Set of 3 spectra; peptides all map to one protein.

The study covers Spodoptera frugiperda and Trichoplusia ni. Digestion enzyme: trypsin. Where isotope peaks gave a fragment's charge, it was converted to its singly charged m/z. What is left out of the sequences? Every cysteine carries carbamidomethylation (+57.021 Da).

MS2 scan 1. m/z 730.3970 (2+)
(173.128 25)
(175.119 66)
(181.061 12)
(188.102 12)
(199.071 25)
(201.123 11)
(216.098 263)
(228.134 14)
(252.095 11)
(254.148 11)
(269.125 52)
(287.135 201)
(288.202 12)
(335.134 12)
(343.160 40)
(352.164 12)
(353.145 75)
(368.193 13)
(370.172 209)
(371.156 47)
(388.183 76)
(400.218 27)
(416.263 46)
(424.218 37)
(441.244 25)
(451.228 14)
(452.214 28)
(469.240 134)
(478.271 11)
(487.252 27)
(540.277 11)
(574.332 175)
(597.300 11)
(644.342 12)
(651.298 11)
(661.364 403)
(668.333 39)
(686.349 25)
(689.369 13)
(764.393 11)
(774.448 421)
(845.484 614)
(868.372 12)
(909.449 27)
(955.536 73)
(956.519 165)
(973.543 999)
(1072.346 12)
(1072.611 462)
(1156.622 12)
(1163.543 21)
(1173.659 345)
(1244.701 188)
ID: TNATVQALSGTGALR
Probability: 99%
Peak identities: 173.128 = int. TV-CO; 175.119 = y1; 188.102 = a2; 199.071 = b2-NH3; 201.123 = int. TV; 216.098 = b2; 228.134 = int. VQ; 269.125 = b3-H2O; 287.135 = b3; 288.202 = y2; 370.172 = b4-H2O; 371.156 = b4-NH3; 388.183 = b4; 400.218 = int. ATVQ; 416.263 = y4; 469.240 = b5-H2O; 478.271 = y10-H2O^2; 487.252 = b5; 574.332 = y6; 597.300 = b6-H2O; 644.342 = y7-NH3; 661.364 = y7; 668.333 = b7-H2O; 686.349 = b7; 774.448 = y8; 845.484 = y9; 955.536 = y10-H2O; 956.519 = y10-NH3; 973.543 = y10; 1072.611 = y11; 1173.659 = y12; 1244.701 = y13

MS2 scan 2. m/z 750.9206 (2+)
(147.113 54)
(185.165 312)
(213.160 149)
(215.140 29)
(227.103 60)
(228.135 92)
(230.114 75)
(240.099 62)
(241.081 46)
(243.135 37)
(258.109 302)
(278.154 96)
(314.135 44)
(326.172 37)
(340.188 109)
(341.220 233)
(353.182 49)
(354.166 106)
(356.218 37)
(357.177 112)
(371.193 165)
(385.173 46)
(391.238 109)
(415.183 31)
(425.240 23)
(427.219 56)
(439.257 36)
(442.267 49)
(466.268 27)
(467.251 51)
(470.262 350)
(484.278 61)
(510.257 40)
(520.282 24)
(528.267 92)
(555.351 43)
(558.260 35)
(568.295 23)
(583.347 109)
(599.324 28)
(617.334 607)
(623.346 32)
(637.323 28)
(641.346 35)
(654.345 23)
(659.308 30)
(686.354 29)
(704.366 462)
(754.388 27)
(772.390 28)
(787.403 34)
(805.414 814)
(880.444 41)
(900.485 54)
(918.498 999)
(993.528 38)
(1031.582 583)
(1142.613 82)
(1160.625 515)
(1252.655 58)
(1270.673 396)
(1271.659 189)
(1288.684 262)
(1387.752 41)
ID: IVQEILTSPELMK
Probability: 99%
Peak identities: 147.113 = y1; 185.165 = a2; 213.160 = b2; 215.140 = int. LT; 227.103 = int. PE; 228.135 = int. VQ; 230.114 = int. QE-CO; 240.099 = int. QE-H2O; 243.135 = int. EI; 258.109 = int. QE; 278.154 = y2; 314.135 = int. SPE; 340.188 = int. PEL; 341.220 = b3; 353.182 = int. QEI-H2O; 356.218 = int. EIL; 357.177 = int. VQE; 371.193 = int. QEI; 391.238 = y3; 415.183 = int. TSPE; 427.219 = int. SPEL; 442.267 = a4; 470.262 = b4; 484.278 = int. QEIL; 520.282 = y4; 555.351 = a5; 583.347 = b5; 599.324 = y5-H2O; 617.334 = y5; 686.354 = y6-H2O; 704.366 = y6; 787.403 = y7-H2O; 805.414 = y7; 900.485 = y8-H2O; 918.498 = y8; 1031.582 = y9; 1142.613 = y10-H2O; 1160.625 = y10; 1270.673 = y11-H2O; 1271.659 = y11-NH3; 1288.684 = y11; 1387.752 = y12

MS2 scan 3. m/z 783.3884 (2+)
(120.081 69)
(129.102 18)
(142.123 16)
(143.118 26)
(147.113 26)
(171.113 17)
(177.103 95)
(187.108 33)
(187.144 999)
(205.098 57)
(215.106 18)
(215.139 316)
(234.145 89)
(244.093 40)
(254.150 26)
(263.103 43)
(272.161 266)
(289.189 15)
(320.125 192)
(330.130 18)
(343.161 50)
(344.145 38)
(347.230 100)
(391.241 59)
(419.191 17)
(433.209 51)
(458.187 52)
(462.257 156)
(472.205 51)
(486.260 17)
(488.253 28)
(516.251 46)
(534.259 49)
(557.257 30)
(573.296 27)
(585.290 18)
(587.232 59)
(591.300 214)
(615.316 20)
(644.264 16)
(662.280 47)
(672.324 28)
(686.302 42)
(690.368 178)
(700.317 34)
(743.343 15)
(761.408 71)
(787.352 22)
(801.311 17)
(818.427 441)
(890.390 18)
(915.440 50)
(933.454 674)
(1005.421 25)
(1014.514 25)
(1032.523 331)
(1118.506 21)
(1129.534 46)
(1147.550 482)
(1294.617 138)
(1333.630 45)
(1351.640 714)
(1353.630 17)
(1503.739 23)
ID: TLGFDVDGAVEDLSK
Probability: 99%
Peak identities: 120.081 = imm. F; 129.102 = y1-H2O; 143.118 = int. LG-CO; 147.113 = y1; 171.113 = int. LG; 177.103 = int. GF-CO; 187.144 = a2; 205.098 = int. GF; 215.139 = b2; 234.145 = y2; 244.093 = int. DGA; 254.150 = b3-H2O; 263.103 = int. FD; 272.161 = b3; 320.125 = int. GFD; 330.130 = int. DVD; 343.161 = int. VDGA; 344.145 = int. VED; 347.230 = y3; 419.191 = int. GFDV; 433.209 = int. LGFD; 462.257 = y4; 516.251 = b5-H2O; 534.259 = b5; 591.300 = y5; 615.316 = b6-H2O; 690.368 = y6; 761.408 = y7; 818.427 = y8; 915.440 = y9-H2O; 933.454 = y9; 1014.514 = y10-H2O; 1032.523 = y10; 1129.534 = y11-H2O; 1147.550 = y11; 1294.617 = y12; 1333.630 = y13-H2O; 1351.640 = y13

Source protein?
Aspartate aminotransferase (LOC113493187, A0A7E5VEX4, Trichoplusia ni).

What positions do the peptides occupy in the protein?
TNATVQALSGTGALR (124-138), TLGFDVDGAVEDLSK (185-199), IVQEILTSPELMK (325-337).

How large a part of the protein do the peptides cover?
The coverage comes to 43 of 429 residues, or 10%.